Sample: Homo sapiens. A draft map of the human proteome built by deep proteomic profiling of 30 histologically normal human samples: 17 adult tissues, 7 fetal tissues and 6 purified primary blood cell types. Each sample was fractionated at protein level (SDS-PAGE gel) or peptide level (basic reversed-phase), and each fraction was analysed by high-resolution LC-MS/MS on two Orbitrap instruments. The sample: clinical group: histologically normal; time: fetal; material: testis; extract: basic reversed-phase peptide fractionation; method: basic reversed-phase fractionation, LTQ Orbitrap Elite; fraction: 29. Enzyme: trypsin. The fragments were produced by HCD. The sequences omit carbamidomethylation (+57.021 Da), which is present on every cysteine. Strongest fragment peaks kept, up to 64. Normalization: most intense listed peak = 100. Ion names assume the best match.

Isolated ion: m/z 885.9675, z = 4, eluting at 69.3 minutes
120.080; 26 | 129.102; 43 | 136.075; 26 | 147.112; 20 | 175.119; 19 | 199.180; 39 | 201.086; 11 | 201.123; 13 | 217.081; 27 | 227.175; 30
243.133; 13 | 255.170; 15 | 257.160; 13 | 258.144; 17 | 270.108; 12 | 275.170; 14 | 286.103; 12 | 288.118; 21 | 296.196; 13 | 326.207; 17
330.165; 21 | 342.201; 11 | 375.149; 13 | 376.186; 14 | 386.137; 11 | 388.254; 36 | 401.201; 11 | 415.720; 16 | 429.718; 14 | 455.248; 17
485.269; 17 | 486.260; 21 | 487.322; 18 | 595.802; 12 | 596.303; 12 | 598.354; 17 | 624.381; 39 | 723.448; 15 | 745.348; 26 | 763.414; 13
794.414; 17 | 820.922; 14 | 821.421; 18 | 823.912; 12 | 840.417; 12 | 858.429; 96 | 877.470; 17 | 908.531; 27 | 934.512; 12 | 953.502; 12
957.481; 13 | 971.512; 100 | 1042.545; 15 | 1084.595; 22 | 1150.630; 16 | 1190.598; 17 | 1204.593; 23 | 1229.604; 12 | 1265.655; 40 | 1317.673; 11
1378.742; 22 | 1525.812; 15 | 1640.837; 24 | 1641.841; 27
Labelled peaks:
147.112: y1
275.170: y2
388.254: y3
487.322: y4
624.381: y5
723.448: y6
908.531: y8
1150.630: y10
1265.655: y11
1378.742: y12
1525.812: y13
763.414: y13^2+
1640.837: y14
820.922: y14^2+
877.470: y15^2+
745.348: b9
858.429: b10
429.718: b10^2+
971.512: b11
486.260: b11^2+
1084.595: b12
129.102: y1-H2O
257.160: y2-H2O
258.144: y2-NH3
840.417: b10-H2O
953.502: b11-H2O
199.180: int. IL-CO
201.086: int. EA
201.123: int. IS
217.081: int. SE
227.175: int. IL
243.133: int. EL
270.108: int. SEA-H2O
288.118: int. SEA
330.165: int. SEL
342.201: int. LLD
375.149: int. SSEA
376.186: int. LDF
401.201: int. ASEL
120.080: imm F
821.421: y14^2+ M+1
1641.841: y14 M+1
Suggested sequence: SSAGAKGEGILISSEASELLDFIDNQGQVHVIQK [confident]
Mods: none
Elemental formula: C153H250N42O54
Theoretical neutral mass: 3539.8108 Da
Intensity explained: 75%
Protein: Tubulin--tyrosine ligase (TTL, Q8NG68)
Position in protein: 151-184
Organism: Homo sapiens
Stretches of unproven order: S1-G9, S13-L19, N25-Q26, G27-Q28